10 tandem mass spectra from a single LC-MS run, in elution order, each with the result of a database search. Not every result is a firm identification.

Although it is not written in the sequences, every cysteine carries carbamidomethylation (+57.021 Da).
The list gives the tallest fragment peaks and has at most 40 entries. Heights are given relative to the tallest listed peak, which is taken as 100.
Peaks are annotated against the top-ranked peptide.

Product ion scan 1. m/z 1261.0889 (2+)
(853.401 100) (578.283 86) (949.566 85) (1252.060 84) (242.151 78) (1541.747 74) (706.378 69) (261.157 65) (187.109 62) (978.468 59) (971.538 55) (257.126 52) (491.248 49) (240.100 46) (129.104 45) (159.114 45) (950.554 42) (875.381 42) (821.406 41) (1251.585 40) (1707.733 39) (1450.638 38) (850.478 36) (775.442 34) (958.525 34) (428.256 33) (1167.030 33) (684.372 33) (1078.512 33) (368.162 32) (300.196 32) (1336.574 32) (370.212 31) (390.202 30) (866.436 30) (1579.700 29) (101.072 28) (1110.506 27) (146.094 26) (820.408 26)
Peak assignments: 101.072 = immonium Q, 129.104 = y1-H2O, 159.114 = a2, 187.109 = b2, 242.151 = int. LQ, 257.126 = int. QQ, 261.157 = y2, 300.196 = b3, 370.212 = int. LQQ, 390.202 = y3, 428.256 = b4, 491.248 = y4, 578.283 = y5, 684.372 = b6, 706.378 = y6, 821.406 = y7, 1078.512 = y9, 1110.506 = y18^2, 1167.030 = y19^2, 1251.585 = parent-NH3^2, 1336.574 = y11, 1450.638 = y12, 1707.733 = y14
Top hit: SVLQQQQEQNEEEQDKSTENK picked at isotope +2
Estimated probability: 99%
Formula: C100H163N31O45
Monoisotopic mass: 2518.1419 Da
Bonds covered: 14 of 20
Source protein: Mitochondrial 37S ribosomal protein MRP1 (CAALFM_C301850WA, A0A1D8PJB1)
Taxon: Candida albicans
Measured neutral mass: 2520.163 Da (M+2 peak)
Order not shown by the fragments: S1-V2, E8-Q9, E13-Q14, N20-K21

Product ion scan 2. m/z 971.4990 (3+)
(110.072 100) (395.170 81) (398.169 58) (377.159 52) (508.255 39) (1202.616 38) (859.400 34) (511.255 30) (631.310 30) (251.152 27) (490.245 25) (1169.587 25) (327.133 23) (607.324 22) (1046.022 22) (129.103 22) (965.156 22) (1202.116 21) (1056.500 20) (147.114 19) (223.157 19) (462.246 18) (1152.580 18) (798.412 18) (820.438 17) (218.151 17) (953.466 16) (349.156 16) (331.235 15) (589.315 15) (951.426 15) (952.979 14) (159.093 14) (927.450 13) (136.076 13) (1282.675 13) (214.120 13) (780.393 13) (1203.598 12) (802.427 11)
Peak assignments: 110.072 = immonium H, 129.103 = y1-H2O, 147.114 = y1, 159.093 = immonium W, 214.120 = int. VN, 218.151 = y2, 223.157 = int. HL-CO, 251.152 = int. HL, 331.235 = y3, 377.159 = b3-H2O, 395.170 = b3, 490.245 = b4-H2O, 508.255 = b4, 589.315 = b5-H2O, 607.324 = b5, 798.412 = y7, 802.427 = b7-H2O, 820.438 = b7, 927.450 = y8, 952.979 = y17^2, 965.156 = parent-NH3^3, 1046.022 = y18^2, 1056.500 = y9, 1152.580 = y20^2, 1169.587 = y10, 1202.116 = y21^2, 1202.616 = y21^2 13C, 1282.675 = y11
Top hit: EQHLVNVWGVQNSHLIEEHNSELAK picked at isotope +2
Estimated probability: 99%
Formula: C127H196N38O41
Monoisotopic mass: 2909.4420 Da
Bonds covered: 13 of 24
Source protein: Ist2p (IST2, A0A1D8PE41)
Taxon: Candida albicans
Measured neutral mass: 2911.475 Da (M+2 peak)
Order not shown by the fragments: E1-H3, N6-V7, G9-H14, H19-E22

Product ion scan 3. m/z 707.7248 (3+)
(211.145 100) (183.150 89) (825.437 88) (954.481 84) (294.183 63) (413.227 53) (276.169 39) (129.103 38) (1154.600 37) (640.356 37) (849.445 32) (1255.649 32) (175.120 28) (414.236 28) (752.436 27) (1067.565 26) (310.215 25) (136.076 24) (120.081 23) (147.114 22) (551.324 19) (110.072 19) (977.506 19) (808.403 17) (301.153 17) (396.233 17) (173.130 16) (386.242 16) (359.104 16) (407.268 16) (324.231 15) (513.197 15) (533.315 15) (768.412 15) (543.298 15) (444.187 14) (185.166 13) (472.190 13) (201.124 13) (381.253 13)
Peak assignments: 110.072 = immonium H, 173.130 = int. SL-CO, 175.120 = y1, 183.150 = a2, 201.124 = int. SL, 211.145 = b2, 276.169 = y2, 310.215 = int. PIV, 324.231 = b3, 381.253 = int. PIVA, 413.227 = y3, 640.356 = y5, 752.436 = b8, 768.412 = y6, 808.403 = y7-NH3, 825.437 = y7, 849.445 = y16^2, 954.481 = y8, 1067.565 = y9, 1154.600 = y10, 1255.649 = y11
Top hit: IPIVANSGLTSLEGQNIHTR picked at isotope +1
Estimated probability: 95%
Formula: C91H154N28O30
Monoisotopic mass: 2119.1386 Da
Bonds covered: 14 of 19
Measured neutral mass: 2120.153 Da (M+1 peak)
Order not shown by the fragments: I1-P2, A5-G8, N16-I17

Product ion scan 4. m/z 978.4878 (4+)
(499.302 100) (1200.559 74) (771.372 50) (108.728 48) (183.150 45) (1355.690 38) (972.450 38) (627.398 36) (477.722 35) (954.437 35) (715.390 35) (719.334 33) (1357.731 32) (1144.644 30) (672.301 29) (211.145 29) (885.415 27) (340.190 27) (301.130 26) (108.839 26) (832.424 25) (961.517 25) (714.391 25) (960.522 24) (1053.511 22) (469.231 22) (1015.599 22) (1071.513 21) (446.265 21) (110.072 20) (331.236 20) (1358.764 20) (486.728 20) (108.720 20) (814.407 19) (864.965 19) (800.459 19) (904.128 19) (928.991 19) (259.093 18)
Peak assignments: 110.072 = immonium H, 183.150 = int. PI-CO, 211.145 = int. PI, 259.093 = int. EE, 301.130 = b2, 340.190 = int. EPI, 469.231 = int. EPIE, 477.722 = b8-H2O^2, 486.728 = b8^2, 499.302 = y4, 627.398 = y5, 672.301 = b5, 771.372 = b6, 864.965 = y15^2, 885.415 = b7, 904.128 = y23^3, 928.991 = y16^2, 954.437 = b8-H2O, 972.450 = b8, 1015.599 = y9, 1053.511 = b9-H2O, 1071.513 = b9, 1144.644 = y10, 1200.559 = b10, 1355.690 = y23^2
Top hit: HYIEEVNSVEPIEEEQQQEEINVESSTIKPINR picked at isotope +1
Estimated probability: 90%
Formula: C167H265N45O63
Monoisotopic mass: 3908.8916 Da
Bonds covered: 13 of 32
Source protein: Scaffold protein Nfu/NifU N-terminal domain-containing protein (CAALFM_CR07670WA, Q59N44)
Taxon: Candida albicans
Measured neutral mass: 3909.922 Da (M+1 peak)
Order not shown by the fragments: H1-Y2, I3-E5, P11-Q17, E19-V23, S25-I28, P30-R33

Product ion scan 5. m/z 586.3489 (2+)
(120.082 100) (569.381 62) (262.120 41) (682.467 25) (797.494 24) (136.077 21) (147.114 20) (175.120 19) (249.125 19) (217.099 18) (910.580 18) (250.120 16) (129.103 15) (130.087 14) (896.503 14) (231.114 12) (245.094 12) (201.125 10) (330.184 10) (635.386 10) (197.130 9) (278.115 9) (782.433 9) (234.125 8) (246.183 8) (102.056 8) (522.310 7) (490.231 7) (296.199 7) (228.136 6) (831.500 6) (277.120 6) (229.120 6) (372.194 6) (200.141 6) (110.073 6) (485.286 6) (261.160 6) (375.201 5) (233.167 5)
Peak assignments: 120.082 = immonium F, 175.120 = y1, 197.130 = int. PV, 200.141 = int. NL-CO, 201.125 = int. LD-CO, 228.136 = int. NL, 229.120 = int. LD, 234.125 = a2, 245.094 = b2-NH3, 262.120 = b2, 296.199 = int. PVV, 490.231 = b4, 569.381 = y5, 682.467 = y6, 797.494 = y7, 910.580 = y8
Top hit: FNLDIPVVVR
Estimated probability: 99%
Formula: C55H90N14O14
Monoisotopic mass: 1170.6761 Da
Bonds covered: 5 of 9
Source protein: Succinate--CoA ligase [ADP-forming] subunit beta, mitochondrial (LSC2, A0A1D8PTB5)
Taxon: Candida albicans
Measured neutral mass: 1170.683 Da
Order not shown by the fragments: F1-N2, P6-V9

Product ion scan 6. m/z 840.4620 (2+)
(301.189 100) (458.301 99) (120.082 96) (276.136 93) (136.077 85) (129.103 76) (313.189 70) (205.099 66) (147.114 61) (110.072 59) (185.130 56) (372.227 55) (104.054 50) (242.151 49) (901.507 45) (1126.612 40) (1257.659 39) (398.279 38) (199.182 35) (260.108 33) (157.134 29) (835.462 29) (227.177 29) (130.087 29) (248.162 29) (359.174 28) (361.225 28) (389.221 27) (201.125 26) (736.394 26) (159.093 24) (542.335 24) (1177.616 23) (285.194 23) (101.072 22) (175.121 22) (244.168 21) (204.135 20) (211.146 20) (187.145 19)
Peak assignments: 120.082 = immonium F, 129.103 = y1-H2O, 130.087 = y1-NH3, 136.077 = immonium Y, 147.114 = y1, 205.099 = b2, 242.151 = int. GAI, 248.162 = y2, 276.136 = b3, 313.189 = int. NVV, 361.225 = a4, 389.221 = b4, 458.301 = y4, 736.394 = y6, 835.462 = y7, 1177.616 = y10
Top hit: FGAILENVVYDPITK picked at isotope +1
Estimated probability: 99%
Formula: C79H123N17O23
Monoisotopic mass: 1677.8978 Da
Bonds covered: 9 of 14
Source protein: Phosphoenolpyruvate carboxykinase (ATP) (PCK1, A0A1D8PRM7)
Taxon: Candida albicans
Measured neutral mass: 1678.909 Da (M+1 peak)
Order not shown by the fragments: F1-G2, E6-V8, Y10-D11, P12-I13

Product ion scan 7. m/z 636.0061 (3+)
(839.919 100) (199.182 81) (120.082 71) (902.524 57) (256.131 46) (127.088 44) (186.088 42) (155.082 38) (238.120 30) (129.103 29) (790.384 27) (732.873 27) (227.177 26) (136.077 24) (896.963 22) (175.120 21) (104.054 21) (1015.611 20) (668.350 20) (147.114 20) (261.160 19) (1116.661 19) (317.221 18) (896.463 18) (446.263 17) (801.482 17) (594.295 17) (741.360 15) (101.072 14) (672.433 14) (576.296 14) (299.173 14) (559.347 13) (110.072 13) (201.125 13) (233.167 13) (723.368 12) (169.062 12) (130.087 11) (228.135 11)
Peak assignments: 104.054 = immonium M, 120.082 = immonium F, 175.120 = y1, 199.182 = a2, 227.177 = b2, 233.167 = int. IF-CO, 261.160 = int. IF, 576.296 = y5, 668.350 = y11^2, 723.368 = y6, 732.873 = y12^2, 790.384 = y13^2, 839.919 = y14^2, 896.463 = y15^2, 896.963 = y15^2 13C
Top hit: IIVDEVRDEIFGVMNR picked at isotope +1
Estimated probability: 99%
Formula: C83H137N23O26S
Monoisotopic mass: 1903.9826 Da
Bonds covered: 8 of 15
Source protein: mRNA decay factor PAT1 domain-containing protein (CAALFM_C404870CA, A0A1D8PM60)
Taxon: Candida albicans
Measured neutral mass: 1904.996 Da (M+1 peak)
Order not shown by the fragments: V6-I10, G12-N15

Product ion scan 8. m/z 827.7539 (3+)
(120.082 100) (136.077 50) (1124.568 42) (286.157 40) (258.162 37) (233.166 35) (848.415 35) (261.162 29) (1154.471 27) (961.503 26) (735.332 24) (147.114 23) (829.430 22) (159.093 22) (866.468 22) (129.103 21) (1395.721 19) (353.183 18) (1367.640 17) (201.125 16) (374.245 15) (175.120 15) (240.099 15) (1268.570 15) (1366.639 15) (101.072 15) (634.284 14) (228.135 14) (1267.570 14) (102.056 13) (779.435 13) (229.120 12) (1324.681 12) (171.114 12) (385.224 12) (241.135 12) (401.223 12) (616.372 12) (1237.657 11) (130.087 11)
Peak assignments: 101.072 = a1, 102.056 = immonium E, 120.082 = immonium F, 129.103 = y1-H2O, 130.087 = y1-NH3, 136.077 = immonium Y, 147.114 = y1, 228.135 = int. GGI, 240.099 = b2-NH3, 353.183 = b3-NH3, 374.245 = y3, 616.372 = y5, 779.435 = y6, 866.468 = y7
Top hit: QQLLDLNGGIDEGNFSYLENLK picked at isotope +1
Estimated probability: 55%
Measured neutral mass: 2480.240 Da (M+1 peak)

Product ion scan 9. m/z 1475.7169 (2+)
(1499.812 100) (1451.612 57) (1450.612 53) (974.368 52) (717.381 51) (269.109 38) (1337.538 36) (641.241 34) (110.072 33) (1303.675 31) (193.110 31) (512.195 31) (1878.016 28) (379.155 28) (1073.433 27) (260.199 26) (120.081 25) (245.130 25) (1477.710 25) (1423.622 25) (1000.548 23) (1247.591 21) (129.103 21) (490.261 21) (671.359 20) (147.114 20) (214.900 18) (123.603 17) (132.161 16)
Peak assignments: 110.072 = immonium H, 120.081 = immonium F, 129.103 = y1-H2O, 147.114 = y1, 260.199 = y2, 269.109 = b2, 379.155 = b3-H2O, 512.195 = b4, 641.241 = b5, 717.381 = y6, 974.368 = b8, 1000.548 = y9, 1073.433 = b9, 1303.675 = y12, 1337.538 = b11, 1450.612 = b12, 1451.612 = b12 13C, 1499.812 = y14
Top hit: HMQDEGFEVTYLPVSSEGLINLDDLK picked at isotope +1
Estimated probability: 90%
Formula: C130H201N31O45S
Monoisotopic mass: 2948.4114 Da
Bonds covered: 12 of 25
Source protein: Cysteine desulfurase, mitochondrial (NFS1, P87185)
Taxon: Candida albicans
Measured neutral mass: 2949.419 Da (M+1 peak)
Order not shown by the fragments: H1-M2, Q3-D4, G6-E8, T10-Y11, P13-V14, S15-E17, G18-I20, N21-D24

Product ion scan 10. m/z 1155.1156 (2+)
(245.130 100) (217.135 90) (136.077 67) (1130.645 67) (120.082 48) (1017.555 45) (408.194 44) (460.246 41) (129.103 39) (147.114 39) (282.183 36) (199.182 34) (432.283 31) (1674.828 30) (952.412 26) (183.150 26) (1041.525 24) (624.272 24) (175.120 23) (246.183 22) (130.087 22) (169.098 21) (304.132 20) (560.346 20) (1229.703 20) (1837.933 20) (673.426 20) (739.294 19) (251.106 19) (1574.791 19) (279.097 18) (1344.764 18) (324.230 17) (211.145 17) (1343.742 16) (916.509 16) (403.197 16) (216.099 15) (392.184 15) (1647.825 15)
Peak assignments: 120.082 = immonium F, 129.103 = y1-H2O, 130.087 = y1-NH3, 136.077 = immonium Y, 147.114 = y1, 183.150 = int. LP-CO, 199.182 = a2, 211.145 = int. LP, 216.099 = int. TN, 217.135 = int. PF-CO, 245.130 = int. PF, 246.183 = y2, 324.230 = b3, 408.194 = int. PFY, 432.283 = y4, 560.346 = y5, 624.272 = int. PFYTD, 673.426 = y6, 739.294 = int. PFYTDD, 916.509 = y8, 1017.555 = y9, 1041.525 = y18^2, 1130.645 = y10, 1229.703 = y11, 1343.742 = y12, 1674.828 = y15, 1837.933 = y16
Top hit: LLPFYTDDNVITNELQSVVK picked at isotope +1
Estimated probability: 99%
Formula: C105H166N24O34
Monoisotopic mass: 2307.1998 Da
Bonds covered: 14 of 19
Source protein: USP domain-containing protein (CAALFM_C112740WA, A0A1D8PFI5)
Taxon: Candida albicans
Measured neutral mass: 2308.217 Da (M+1 peak)
Order not shown by the fragments: T6-D8, N13-E14, S17-V18

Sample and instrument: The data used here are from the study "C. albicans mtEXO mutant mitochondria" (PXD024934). The analysed material came from Candida albicans. The sample: material: isolated mitochondria; extract: FASP trypsin digest. Proteins were cut into peptides with trypsin. Acquired on LTQ Orbitrap Elite with HCD.